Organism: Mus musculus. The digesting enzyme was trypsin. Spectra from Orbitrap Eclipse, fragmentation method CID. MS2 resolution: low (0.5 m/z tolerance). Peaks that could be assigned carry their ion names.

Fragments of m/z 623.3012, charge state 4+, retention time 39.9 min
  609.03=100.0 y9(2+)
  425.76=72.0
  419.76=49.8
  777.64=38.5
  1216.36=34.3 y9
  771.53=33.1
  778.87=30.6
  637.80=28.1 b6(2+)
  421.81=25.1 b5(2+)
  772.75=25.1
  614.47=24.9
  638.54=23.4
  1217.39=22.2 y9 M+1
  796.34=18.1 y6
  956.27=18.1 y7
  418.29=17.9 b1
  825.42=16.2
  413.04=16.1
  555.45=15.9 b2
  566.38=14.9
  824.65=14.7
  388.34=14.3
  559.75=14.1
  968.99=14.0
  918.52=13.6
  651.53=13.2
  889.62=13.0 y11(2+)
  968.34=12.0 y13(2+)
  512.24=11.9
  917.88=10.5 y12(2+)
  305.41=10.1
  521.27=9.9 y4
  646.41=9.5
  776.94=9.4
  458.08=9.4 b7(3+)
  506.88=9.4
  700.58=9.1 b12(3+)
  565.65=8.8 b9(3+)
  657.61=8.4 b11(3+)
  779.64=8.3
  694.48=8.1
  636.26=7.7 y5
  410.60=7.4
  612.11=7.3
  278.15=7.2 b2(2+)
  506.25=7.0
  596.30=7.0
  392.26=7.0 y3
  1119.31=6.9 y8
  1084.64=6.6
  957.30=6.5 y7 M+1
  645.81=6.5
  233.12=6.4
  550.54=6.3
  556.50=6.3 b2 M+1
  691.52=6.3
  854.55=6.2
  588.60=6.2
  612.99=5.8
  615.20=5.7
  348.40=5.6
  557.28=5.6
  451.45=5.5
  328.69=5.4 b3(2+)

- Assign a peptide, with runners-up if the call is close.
  (+304.21)-IHTGEK(+304.21)PYC(+57.02)C(+57.02)DEC(+57.02)GR
Certainty: 99%

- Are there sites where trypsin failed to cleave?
  No missed sites.

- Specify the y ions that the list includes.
  y3, y4, y5, y6, y7, y8, y9, y11, y12 and y13.

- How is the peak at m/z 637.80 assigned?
  For m/z 637.80, the assignment is b6(2+): the first 6 residues (IHTGEK), charge 2+.

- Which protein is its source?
  Zinc finger protein 22 (Znf22, Q9ERU3), residues 132 to 146; number of other genes with the same peptide: 1.